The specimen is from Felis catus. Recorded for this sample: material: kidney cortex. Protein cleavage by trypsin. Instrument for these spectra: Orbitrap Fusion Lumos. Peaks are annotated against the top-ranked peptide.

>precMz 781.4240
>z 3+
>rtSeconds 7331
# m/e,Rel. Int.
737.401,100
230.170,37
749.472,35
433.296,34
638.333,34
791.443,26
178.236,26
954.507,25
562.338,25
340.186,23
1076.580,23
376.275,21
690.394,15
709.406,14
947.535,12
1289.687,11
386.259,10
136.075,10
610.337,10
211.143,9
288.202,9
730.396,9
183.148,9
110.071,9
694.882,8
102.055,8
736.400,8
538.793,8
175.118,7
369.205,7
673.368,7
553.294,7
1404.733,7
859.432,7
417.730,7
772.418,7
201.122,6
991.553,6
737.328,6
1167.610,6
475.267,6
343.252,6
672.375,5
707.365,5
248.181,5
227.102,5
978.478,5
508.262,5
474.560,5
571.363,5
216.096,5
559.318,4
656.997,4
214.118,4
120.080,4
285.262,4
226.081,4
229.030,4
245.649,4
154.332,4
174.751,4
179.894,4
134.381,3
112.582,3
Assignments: 376.28 = y1 +K[TMT6plex] | 433.30 = y2 +G | 562.34 = y3 +E | 690.39 = y4 +Q | 791.44 = y5 +T | 954.51 = y6 +Y | 1167.61 = y8 +NV | 475.27 = b3 +[TMT6plex]-SGT | 638.33 = b4 +Y | 737.40 = b5 +V | 947.54 = b7 +PI | 1076.58 = b8 +E | 1289.69 = b10 +VN | 673.37 = y4-NH3 | 610.34 = a4 | 709.41 = a5 | 183.15 = int. PI-CO | 211.14 = int. PI | 214.12 = int. VN | 340.19 = int. PIE | 553.29 = int. PIEVN | 102.06 = Imm-E | 136.08 = Imm-Y | 230.17 = cleaved tag
Call: [TMT6plex]-SGTYVPIEVNVYTQEGK[TMT6plex]
Reliability: secure, 99%
Modified residues: a TMT 6/10/11-plex tag on the N-terminus and a TMT 6/10/11-plex tag on K17 | Formula: C100[13C]8H170N22[15N]2O33 | Bond coverage: 13 of 16 | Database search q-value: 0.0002 | Source protein: gamma-glutamylcyclotransferase (GGCT, A0ABI7Y8X8) | Position in protein: 166-182 | Organism: Felis catus | Neutral mass: 2341.250 Da